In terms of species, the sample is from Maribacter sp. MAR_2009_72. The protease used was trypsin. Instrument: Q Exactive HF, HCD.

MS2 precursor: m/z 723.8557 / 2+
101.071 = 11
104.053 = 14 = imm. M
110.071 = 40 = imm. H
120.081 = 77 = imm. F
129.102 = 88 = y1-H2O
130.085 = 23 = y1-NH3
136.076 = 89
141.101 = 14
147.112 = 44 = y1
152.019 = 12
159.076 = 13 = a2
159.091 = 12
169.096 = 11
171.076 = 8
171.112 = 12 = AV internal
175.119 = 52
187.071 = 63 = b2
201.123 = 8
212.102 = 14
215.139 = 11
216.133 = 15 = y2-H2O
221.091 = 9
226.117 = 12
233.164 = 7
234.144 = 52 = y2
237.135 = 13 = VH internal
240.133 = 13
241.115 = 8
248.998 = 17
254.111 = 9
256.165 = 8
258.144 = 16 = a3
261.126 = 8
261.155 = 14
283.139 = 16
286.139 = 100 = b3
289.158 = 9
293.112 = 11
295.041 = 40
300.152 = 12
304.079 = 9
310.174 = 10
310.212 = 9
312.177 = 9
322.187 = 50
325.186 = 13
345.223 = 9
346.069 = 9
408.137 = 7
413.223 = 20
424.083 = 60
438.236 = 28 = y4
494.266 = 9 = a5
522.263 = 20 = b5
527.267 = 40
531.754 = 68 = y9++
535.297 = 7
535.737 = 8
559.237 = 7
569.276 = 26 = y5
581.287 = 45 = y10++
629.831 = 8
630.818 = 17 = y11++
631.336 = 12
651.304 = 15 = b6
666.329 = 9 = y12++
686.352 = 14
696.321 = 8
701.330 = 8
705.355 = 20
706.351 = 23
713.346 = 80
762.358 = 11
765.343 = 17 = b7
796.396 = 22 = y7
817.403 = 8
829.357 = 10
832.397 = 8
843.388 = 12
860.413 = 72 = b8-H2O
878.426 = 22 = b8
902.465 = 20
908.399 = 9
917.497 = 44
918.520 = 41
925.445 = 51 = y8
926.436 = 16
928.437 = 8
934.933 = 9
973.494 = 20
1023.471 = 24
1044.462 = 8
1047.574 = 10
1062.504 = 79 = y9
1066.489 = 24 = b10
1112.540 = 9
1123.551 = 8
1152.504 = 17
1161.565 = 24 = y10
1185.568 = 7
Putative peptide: DAVVHENIMGFSK
Estimated probability: 99%
Other possibilities: none found
Mods: none; Molecular formula: C63H99N17O20S; Theoretical neutral mass: 1445.6973 Da; Bond coverage: 12 of 12